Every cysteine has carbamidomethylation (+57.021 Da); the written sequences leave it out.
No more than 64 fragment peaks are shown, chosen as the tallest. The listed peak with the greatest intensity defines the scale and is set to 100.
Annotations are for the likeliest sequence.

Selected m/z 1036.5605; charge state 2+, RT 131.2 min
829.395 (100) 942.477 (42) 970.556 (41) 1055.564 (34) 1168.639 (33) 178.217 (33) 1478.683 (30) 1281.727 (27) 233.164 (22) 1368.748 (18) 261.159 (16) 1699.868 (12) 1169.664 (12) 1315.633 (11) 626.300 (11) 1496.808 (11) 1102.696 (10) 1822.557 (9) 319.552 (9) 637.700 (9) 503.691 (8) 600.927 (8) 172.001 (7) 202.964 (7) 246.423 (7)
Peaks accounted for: 829.395 y6 | 942.477 y7 | 1055.564 y8 | 1168.639 y9 | 1281.727 y10 | 1368.748 y11 | 1496.808 y12 | 261.159 b2 | 233.164 a2
Putative peptide: FLLSDQSLLLLPEYHQR
Assignment confidence: firm, 99%
Lower-ranked matches: n/a
Modifications: none
Chemical formula: C96H150N24O27
Calculated mass: 2071.1102 Da
Precursor mass error: -1.8 ppm
Bonds covered: 8 of 16
Source protein: Superkiller complex protein 2 (SKIC2, Q15477)
Taxon: Homo sapiens
Precursor neutral mass: 2071.106 Da

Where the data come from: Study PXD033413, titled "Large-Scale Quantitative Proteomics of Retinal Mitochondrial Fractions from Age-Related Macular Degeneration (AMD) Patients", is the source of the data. This one is from Homo sapiens. Experimental condition: material: retinal pigment epithelium, organelle-enriched fraction; clinical group: no AMD (Minnesota Grading System stage 1). Peptides were generated by digestion with trypsin. Instrument = Orbitrap Fusion Lumos.